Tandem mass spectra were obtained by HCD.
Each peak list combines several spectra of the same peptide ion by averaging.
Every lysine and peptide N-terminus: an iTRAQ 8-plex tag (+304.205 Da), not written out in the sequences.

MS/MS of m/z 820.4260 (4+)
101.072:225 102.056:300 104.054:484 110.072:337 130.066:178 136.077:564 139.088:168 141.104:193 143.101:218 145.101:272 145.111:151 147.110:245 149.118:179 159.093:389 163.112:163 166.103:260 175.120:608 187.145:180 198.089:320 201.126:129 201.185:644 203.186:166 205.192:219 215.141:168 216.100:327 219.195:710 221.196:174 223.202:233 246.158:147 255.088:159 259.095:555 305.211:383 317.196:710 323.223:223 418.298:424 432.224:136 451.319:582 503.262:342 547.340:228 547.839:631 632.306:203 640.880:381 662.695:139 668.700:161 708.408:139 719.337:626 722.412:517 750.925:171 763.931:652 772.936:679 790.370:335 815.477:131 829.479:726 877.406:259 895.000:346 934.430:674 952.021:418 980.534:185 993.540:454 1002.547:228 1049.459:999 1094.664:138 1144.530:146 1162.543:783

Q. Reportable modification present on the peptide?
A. Yes. On the peptide: deamidation on N14.

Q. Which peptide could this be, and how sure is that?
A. IEKDWYTLMNTIIN(+0.98)GSASEADAAR, very strong

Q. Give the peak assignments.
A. 102.056: immonium E | 104.054: immonium M | 136.077: immonium Y | 159.093: immonium W | 175.120: y1 | 187.145: internal TL-CO | 198.089: internal NT-H2O | 215.141: internal TL | 216.100: internal NT | 246.158: y2 | 305.211: whole tag | 317.196: y3 | 418.298: b1 | 432.224: y4 | 503.262: y5 | 547.340: b2 | 547.839: b4++ | 632.306: y6 | 640.880: b5++ | 719.337: y7 | 722.412: b6++ | 763.931: b7-H2O++ | 772.936: b7++ | 790.370: y8 | 829.479: b8++ | 877.406: y9 | 895.000: b9++ | 934.430: y10 | 952.021: b10++ | 993.540: b11-H2O++ | 1002.547: b11++ | 1049.459: y11 | 1094.664: b4 | 1144.530: y12-H2O | 1162.543: y12

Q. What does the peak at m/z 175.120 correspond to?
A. m/z 175.120 corresponds to y1, i.e. the last residue (R), charge 1+.